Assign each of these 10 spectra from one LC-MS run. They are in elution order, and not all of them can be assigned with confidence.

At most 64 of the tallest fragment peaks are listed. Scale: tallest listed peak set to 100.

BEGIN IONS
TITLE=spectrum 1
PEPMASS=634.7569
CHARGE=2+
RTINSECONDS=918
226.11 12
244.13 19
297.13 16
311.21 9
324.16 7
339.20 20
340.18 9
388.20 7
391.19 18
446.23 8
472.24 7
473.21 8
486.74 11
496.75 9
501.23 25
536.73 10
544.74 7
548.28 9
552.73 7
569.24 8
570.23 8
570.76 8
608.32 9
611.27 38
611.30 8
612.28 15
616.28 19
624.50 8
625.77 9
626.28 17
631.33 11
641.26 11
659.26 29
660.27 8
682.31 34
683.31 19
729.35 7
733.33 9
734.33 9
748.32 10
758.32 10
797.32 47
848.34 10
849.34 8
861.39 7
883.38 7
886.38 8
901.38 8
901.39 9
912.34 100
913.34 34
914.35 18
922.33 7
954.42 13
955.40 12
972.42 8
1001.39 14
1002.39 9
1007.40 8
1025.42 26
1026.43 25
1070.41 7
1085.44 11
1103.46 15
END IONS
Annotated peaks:
226.11  b2-18
244.13  b2
297.13  y2
339.20  b3-18
472.24  b4
569.24  b5-18
570.23  b5-17 or y10^2
611.27  y5
625.77  precursor-18^2
641.26  b6-17
682.31  y6
683.31  y6 isotope
797.32  y7
883.38  b8-18
901.39  b8
912.34  y8
913.34  y8 isotope
954.42  b9-18
972.42  b9
1007.40  y9-18
1025.42  y9
1085.44  b10-18
1103.46  b10
Possible identities:
  ENIDDAKDAMM[+15.9949] | good
Monoisotopic mass: 1267.5061 Da | Bond coverage: 8 of 10 | Taxon: Homo sapiens | Termini: one end was not made by the enzyme

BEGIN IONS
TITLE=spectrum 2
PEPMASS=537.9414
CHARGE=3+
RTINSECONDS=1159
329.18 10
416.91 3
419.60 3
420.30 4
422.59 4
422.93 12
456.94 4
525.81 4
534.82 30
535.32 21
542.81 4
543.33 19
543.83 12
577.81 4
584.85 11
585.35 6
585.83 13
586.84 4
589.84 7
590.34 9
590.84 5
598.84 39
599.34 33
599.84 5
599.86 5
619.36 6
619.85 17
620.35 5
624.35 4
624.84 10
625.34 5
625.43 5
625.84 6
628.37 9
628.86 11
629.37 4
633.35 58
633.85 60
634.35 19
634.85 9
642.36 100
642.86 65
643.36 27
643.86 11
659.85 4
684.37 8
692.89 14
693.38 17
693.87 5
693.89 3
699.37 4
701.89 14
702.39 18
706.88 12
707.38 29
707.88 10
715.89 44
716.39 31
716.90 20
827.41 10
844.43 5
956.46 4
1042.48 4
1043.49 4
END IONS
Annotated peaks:
329.18  y3
535.32  y9^2
543.33  b5
585.35  y5
628.37  a6
633.35  b11-18^2
642.36  b11^2
692.89  y12^2
956.46  y8
Possible identities:
  RADSILAYHQQNVP | speculative
  NVIEPSFGLGRIM[+15.9949]Y | speculative

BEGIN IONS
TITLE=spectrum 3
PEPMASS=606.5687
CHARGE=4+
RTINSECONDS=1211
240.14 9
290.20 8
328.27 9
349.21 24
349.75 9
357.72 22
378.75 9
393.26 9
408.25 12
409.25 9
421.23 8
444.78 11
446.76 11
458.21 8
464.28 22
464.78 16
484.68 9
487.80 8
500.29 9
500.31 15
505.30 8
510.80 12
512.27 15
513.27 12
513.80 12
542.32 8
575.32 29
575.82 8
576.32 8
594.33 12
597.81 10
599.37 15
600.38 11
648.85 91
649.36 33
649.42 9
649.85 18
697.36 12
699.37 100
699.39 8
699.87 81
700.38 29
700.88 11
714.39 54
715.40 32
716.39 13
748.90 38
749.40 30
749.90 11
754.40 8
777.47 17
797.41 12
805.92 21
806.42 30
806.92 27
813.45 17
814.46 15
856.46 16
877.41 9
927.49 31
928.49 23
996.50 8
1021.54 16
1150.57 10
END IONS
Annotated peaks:
240.14  b2-17
328.27  b3
357.72  b7^2
408.25  y3
464.28  b9^2
510.80  y8^2
513.80  b10^2
575.32  y9^2
599.37  b6
648.85  y10^2
649.36  y5
697.36  b7-17
699.37  y11^2
714.39  b7
715.40  b7 isotope
748.90  y12^2
777.47  y6
805.92  y13^2
813.45  b8
927.49  b9
928.49  b9 isotope
Possible identities:
  KKAAAEDVNVTFEDQQKINKF | firm
Monoisotopic mass: 2422.2492 Da | Bond coverage: 12 of 20 | Taxon: Homo sapiens | Termini: one end was not made by the enzyme

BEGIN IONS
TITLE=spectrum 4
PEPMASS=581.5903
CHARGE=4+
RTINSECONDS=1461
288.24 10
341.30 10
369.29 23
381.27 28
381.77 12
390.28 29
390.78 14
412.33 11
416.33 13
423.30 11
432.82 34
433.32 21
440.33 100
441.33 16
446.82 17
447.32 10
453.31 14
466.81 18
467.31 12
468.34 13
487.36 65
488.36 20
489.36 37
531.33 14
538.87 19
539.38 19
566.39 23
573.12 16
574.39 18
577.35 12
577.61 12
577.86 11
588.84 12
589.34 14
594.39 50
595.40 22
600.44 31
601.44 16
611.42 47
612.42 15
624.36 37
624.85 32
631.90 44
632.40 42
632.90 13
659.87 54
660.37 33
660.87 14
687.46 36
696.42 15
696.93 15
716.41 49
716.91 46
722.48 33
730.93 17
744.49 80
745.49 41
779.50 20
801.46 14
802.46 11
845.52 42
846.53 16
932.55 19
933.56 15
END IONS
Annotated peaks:
288.24  y2
341.30  a3
369.29  b3
390.28  b8^2
412.33  a4
416.33  y3
423.30  b4-17 or y8^2
440.33  b4
441.33  b4 isotope
446.82  b9^2
466.81  y9^2
487.36  y4
488.36  y4 isotope
531.33  y10^2
538.87  b11^2
574.39  b12^2
588.84  y11^2
594.39  b6
595.40  b6 isotope
600.44  y5
601.44  y5 isotope
624.36  y12^2
631.90  b13^2
659.87  y13^2
687.46  y6
696.42  b14^2
716.41  y14^2
722.48  b7
744.49  y7
745.49  y7 isotope
779.50  b8
801.46  y16^2
845.52  y8
846.53  y8 isotope
932.55  y9
Possible identities:
  RIVAPGKGILAADESTGSIAKRL | firm
Monoisotopic mass: 2322.3383 Da | Bond coverage: 18 of 22 | Taxon: Homo sapiens | Termini: one end was not made by the enzyme

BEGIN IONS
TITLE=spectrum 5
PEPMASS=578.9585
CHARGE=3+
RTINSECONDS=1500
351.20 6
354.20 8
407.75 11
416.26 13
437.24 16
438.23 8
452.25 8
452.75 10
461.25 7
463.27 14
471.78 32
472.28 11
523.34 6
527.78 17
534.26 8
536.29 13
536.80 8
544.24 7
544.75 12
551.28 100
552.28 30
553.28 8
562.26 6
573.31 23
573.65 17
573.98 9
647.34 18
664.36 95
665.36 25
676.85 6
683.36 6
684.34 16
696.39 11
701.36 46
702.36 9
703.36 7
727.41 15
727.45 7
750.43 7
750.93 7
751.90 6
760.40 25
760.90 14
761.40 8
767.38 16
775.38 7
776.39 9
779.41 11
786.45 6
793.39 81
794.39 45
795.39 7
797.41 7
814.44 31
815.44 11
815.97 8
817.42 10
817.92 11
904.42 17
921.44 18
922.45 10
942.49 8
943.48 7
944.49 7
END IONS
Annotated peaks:
351.20  b6^2
407.75  b7^2
437.24  y3
461.25  y7^2
471.78  b8^2
534.26  y4-17
536.29  b9^2
551.28  y4
552.28  y4 isotope
647.34  y5-17
664.36  y5
665.36  y5 isotope
683.36  b6-18
684.34  b6-17
701.36  b6
702.36  b6 isotope
760.40  y12^2
775.38  y6-18
776.39  y6-17 or b13-18^2
793.39  y6
794.39  y6 isotope
797.41  b7-17
814.44  b7
815.44  b7 isotope
817.42  y13^2
904.42  y7-17
921.44  y7
922.45  y7 isotope
942.49  b8
Possible identities:
  TNEKVELQELNDRF | firm
Monoisotopic mass: 1733.8584 Da | Bond coverage: 8 of 13 | Termini: one end was not made by the enzyme

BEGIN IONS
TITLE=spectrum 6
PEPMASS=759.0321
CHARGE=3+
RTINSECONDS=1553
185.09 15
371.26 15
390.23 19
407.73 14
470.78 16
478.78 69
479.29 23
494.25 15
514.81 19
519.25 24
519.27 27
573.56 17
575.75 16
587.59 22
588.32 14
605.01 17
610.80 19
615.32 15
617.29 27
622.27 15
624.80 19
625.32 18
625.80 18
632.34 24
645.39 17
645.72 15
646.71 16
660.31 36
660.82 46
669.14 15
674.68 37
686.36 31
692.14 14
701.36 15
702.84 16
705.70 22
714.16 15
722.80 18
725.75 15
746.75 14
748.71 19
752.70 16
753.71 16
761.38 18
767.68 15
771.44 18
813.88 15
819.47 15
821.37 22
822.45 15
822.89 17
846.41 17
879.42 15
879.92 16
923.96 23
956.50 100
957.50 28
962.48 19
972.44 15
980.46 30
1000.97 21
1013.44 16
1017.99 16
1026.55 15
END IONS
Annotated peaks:
390.23  y3
478.78  y8^2
494.25  b10^2
519.27  y4
615.32  y5-17
624.80  b13^2
632.34  y5
660.31  b14^2
686.36  b7
879.42  b18^2
956.50  y8
957.50  y8 isotope
1000.97  b20^2
Possible identities:
  GKDATNVGDEGGFAPNILENKE | good
Monoisotopic mass: 2274.0764 Da | Bond coverage: 8 of 21 | Taxon: Homo sapiens | Termini: one end was not made by the enzyme

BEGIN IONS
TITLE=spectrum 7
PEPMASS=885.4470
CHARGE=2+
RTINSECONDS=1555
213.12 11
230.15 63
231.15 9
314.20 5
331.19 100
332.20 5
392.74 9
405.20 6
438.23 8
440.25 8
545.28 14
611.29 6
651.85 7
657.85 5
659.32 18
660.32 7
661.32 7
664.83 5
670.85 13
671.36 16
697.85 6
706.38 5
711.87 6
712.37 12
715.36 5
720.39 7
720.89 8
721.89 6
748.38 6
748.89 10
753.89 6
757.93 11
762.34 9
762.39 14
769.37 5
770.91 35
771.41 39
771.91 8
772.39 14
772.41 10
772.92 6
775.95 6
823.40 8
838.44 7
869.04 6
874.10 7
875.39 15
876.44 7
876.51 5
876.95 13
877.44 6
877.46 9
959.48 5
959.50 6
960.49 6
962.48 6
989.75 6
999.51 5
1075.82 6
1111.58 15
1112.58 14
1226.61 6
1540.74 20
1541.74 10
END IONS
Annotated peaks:
213.12  y2-17
230.15  y2
314.20  b3
331.19  y3
545.28  y5
659.32  y6
660.32  y6 isotope
770.91  b14^2
772.39  y7
1111.58  b10
1540.74  b14
1541.74  b14 isotope
Possible identities:
  VVDVDKNIDINDVTPN | good
Monoisotopic mass: 1768.8843 Da | Bond coverage: 6 of 15 | Taxon: Homo sapiens | Termini: one end was not made by the enzyme

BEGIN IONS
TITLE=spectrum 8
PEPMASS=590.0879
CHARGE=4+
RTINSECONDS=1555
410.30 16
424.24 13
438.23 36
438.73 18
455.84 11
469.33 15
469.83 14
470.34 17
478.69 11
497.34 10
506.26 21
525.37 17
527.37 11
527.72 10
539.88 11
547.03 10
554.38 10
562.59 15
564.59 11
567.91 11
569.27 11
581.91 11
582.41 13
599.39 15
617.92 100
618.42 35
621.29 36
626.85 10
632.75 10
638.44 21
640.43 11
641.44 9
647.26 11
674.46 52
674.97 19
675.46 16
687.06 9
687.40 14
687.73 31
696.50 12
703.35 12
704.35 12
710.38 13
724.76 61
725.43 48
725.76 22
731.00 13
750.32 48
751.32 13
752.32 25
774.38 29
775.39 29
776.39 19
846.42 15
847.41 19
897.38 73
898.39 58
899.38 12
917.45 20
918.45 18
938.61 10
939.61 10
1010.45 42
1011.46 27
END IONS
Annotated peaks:
469.83  b8^2
506.26  y4
617.92  b11^2
621.29  y5
674.46  b12^2
696.50  b6
710.38  y12^2
724.76  y18^3
731.00  b13^2
750.32  y6
751.32  y6 isotope
897.38  y7
938.61  b8
1010.45  y8
1011.46  y8 isotope
Possible identities:
  GKIIRKEIPAKIIFEDDRCL | firm
Monoisotopic mass: 2356.3301 Da | Bond coverage: 9 of 19 | Taxon: Homo sapiens

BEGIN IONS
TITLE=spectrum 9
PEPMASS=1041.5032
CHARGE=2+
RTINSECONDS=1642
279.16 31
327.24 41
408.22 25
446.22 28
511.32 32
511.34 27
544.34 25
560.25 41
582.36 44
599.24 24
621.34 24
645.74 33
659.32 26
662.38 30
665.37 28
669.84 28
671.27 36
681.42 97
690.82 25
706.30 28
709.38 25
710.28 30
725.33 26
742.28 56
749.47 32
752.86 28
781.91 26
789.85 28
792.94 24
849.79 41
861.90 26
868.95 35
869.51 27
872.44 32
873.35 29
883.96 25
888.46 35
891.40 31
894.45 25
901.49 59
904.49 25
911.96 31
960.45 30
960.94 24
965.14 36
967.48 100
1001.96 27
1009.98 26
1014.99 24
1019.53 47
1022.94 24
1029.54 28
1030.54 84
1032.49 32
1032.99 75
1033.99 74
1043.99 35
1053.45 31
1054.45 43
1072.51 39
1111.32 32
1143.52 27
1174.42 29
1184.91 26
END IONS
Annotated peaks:
327.24  b3
511.32  b5
582.36  b6
671.27  y6
681.42  b7
742.28  y7
901.49  b9
1029.54  b10
1032.49  precursor-18^2
1053.45  y10
Possible identities:
  GRIPSAVGYQPTLATDM[+15.9949]GTM | good
Monoisotopic mass: 2080.9922 Da | Bond coverage: 8 of 19 | Taxon: Homo sapiens | Termini: one end was not made by the enzyme

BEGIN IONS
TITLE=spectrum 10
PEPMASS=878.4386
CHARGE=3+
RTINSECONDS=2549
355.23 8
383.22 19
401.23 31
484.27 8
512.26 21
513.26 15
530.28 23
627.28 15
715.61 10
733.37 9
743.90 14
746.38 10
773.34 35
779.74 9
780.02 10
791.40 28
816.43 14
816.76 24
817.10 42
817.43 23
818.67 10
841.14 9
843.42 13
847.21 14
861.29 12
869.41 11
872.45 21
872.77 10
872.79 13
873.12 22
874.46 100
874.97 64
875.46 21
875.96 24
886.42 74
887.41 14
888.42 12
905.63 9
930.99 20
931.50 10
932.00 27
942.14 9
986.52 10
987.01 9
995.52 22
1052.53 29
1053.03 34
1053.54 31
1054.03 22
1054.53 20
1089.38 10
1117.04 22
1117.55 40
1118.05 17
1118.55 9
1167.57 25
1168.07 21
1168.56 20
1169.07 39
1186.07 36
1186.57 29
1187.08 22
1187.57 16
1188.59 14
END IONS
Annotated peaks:
383.22  b4-18
401.23  b4
512.26  b5-18
530.28  b5
627.28  b6-18
773.34  b7
869.41  b8-17
872.79  precursor-18^3
874.46  y16^2
886.42  b8
887.41  b8 isotope
930.99  y17^2
1053.03  y19^2
1053.54  b10-17
1117.55  y20^2
1167.57  y21^2
1186.07  b22^2
Possible identities:
  ADLTEDQLPSCESLKDTIARALPF | good
Monoisotopic mass: 2632.3054 Da | Bond coverage: 6 of 23 | Taxon: Homo sapiens

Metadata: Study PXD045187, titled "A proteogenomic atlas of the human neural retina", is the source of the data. Species sampled: Homo sapiens. Experimental condition: material: neural retina; clinical group: healthy (no visual impairment). Protease used: chymotrypsin. MS instrument: timsTOF Pro 2. Expect fragment mass errors of up to 0.5 m/z.